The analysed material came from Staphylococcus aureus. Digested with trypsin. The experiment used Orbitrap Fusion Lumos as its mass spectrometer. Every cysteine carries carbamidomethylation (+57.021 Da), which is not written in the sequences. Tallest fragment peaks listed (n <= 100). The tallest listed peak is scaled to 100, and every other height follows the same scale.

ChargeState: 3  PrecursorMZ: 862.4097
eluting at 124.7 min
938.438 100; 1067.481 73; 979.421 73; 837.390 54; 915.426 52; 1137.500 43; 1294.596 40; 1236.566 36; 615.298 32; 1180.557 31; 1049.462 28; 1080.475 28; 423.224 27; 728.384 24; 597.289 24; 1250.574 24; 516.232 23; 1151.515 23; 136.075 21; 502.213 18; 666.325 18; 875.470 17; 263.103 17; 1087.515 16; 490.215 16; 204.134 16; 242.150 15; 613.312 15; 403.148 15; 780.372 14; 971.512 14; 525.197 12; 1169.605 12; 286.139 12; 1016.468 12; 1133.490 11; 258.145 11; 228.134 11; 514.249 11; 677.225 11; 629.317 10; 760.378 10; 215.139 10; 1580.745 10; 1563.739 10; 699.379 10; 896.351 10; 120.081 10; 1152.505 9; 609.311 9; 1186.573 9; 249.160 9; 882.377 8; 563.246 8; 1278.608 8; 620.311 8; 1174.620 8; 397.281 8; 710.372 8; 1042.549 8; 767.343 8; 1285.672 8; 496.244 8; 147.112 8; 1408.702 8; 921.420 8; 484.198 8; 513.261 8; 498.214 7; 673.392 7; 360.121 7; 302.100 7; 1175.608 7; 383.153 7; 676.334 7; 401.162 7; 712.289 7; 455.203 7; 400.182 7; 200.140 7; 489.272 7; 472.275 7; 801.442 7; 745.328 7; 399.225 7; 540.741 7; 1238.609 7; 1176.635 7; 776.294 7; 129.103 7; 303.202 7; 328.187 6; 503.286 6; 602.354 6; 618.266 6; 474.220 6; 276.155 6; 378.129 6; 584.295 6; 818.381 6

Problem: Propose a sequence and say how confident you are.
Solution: IQQGWFDFDVVVATPDM[Oxidation]MGEVGK (90%) or IQQGWFDFDVVVATPDMM[Oxidation]GEVGK (10%)

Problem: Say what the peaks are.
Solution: imm F 120.081, y1-18 129.103, y1 147.112, y2 204.134, b2 242.150, internal-GEV 286.139, y3 303.202, internal-PDM[Oxidation] 360.121, internal-DFD 378.129, y5 489.272, y9^2+ 490.215, internal-FDFD 525.197, y10^2+ 540.741, b5 613.312, y6 620.311, y13-18^2+ 666.325, internal-PDM[Oxidation]MGE 677.225, b6 760.378, y7 767.343, y8 882.377, y9-64 915.426, y9 979.421, y10-64 1016.468, y10 1080.475, y11-64 1087.515, y11-18 1133.490, b9 1137.500, y11 1151.515, y12-64 1186.573, b10 1236.566, y12 1250.574, y15 1563.739

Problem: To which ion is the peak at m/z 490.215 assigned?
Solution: m/z 490.215, ion y9^2+, the last 9 residues (PDMMGEVGK), charge 2+.